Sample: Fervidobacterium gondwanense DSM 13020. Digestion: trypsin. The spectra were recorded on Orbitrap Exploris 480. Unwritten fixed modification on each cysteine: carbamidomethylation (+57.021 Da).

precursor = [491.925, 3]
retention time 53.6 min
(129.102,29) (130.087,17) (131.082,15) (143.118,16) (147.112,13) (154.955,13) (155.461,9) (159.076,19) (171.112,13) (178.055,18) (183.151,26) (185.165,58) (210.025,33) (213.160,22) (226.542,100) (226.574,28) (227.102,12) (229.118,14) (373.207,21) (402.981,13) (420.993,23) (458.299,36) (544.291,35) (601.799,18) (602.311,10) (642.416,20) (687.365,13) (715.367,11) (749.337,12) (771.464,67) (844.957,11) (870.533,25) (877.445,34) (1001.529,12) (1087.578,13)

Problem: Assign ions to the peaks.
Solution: 129.10 y1-H2O; 130.09 y1-NH3; 131.08 a2; 147.11 y1; 159.08 b2; 373.21 y3; 544.29 y9²⁺; 601.80 y10²⁺; 749.34 y6; 877.45 y7; 1087.58 y9

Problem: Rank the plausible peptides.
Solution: TGIDPIKDFNPEK
Match confidence: almost certain